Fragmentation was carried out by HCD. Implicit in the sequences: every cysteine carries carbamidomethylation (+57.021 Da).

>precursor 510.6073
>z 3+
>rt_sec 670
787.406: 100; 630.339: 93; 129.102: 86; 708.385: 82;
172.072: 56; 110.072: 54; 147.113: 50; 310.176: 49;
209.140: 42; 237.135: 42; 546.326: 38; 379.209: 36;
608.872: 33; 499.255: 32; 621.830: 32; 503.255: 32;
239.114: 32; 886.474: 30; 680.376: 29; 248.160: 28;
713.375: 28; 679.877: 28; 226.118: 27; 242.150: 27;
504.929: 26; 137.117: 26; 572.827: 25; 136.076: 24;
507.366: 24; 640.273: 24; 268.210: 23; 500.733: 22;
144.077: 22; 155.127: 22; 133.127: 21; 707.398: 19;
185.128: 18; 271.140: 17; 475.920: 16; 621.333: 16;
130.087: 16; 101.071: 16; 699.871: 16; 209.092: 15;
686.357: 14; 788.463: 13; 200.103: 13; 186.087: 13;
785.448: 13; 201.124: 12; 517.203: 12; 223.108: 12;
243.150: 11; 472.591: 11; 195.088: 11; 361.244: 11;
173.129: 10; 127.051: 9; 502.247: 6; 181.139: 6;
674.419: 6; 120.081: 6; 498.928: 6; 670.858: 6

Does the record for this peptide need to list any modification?
The answer is no.

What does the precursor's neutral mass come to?
1528.800 Da, where the mass equals 3 times (m/z − 1.00728).

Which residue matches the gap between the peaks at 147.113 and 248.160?
Subtraction gives 101.047, which matches the residue mass of threonine (T) (101.048).

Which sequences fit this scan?
NGVDNNKNKGQLTK [0.99]

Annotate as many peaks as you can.
  101.07 immonium Q
  129.10 y1-H2O
  130.09 y1-NH3
  144.08 a2
  147.11 y1
  172.07 b2
  248.16 y2
  271.14 b3
  361.24 y3
  472.59 y13^3+
  504.93 p-NH3^3+
  546.33 y5
  572.83 y10^2+
  621.33 y11-H2O^2+
  621.83 y11-NH3^2+
  630.34 y11^2+
  674.42 y6
  679.88 y12^2+
  680.38 y12^2+ isotope
  699.87 y13-NH3^2+
  708.39 y13^2+
  788.46 y7